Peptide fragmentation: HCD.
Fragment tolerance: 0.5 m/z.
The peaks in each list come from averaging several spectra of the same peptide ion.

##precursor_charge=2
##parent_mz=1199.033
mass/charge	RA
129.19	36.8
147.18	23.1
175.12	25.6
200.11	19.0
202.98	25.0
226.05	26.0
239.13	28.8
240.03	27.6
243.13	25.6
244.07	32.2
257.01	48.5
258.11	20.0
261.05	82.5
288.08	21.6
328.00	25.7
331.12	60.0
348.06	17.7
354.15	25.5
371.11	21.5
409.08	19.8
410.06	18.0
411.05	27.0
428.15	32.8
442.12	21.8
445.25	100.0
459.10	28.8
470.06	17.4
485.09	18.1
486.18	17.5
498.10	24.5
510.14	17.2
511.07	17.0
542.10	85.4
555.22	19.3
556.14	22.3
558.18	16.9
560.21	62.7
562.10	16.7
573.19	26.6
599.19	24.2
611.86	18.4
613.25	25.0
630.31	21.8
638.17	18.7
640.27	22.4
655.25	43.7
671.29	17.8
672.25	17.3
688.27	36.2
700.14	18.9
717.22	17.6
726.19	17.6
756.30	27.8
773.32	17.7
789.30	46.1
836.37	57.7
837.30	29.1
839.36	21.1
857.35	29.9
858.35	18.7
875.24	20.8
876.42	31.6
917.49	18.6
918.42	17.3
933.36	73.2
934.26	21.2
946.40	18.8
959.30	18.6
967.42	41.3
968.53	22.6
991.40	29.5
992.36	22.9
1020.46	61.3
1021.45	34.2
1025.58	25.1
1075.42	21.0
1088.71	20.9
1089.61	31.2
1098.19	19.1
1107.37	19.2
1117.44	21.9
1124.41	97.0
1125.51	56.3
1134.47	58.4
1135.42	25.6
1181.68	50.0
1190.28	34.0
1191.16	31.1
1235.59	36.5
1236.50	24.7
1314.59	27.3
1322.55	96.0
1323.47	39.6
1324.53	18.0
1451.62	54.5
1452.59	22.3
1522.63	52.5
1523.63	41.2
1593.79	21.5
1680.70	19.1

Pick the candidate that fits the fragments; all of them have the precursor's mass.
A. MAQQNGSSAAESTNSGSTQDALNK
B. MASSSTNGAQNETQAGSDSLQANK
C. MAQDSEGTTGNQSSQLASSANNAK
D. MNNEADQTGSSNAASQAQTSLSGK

Option A. Totals of matched b and y ions: 27 for A, 6 for B, 8 for C and 3 for D.

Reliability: very high, 99%
Assigned peaks: y1 147.18, a2 175.12, b2 202.98, y2-H2O 243.13, y2-NH3 244.07, y2 261.05, b3 331.12, y4-NH3 428.15, b4-NH3 442.12, y4 445.25, b4 459.10, b5-H2O 555.22, b5-NH3 556.14, y5 560.21, b5 573.19, b6-NH3 613.25, b6 630.31, y6-NH3 671.29, y6 688.27, b7-NH3 700.14, b7 717.22, y14++ 726.19, y7 789.30, b9-H2O 857.35, b9-H2O isotope 858.35, b9 875.24, y8 876.42, y9 933.36, y9 isotope 934.26, b10 946.40, y10 1020.46, y10 isotope 1021.45, b11 1075.42, y22++ 1098.19, y11-NH3 1117.44, y11 1134.47, y11 isotope 1135.42, p-H2O++ 1190.28, y12 1235.59, y12 isotope 1236.50, y13 1322.55, y13 isotope 1323.47, y14 1451.62, y14 isotope 1452.59, y15 1522.63, y15 isotope 1523.63, y16 1593.79, y17 1680.70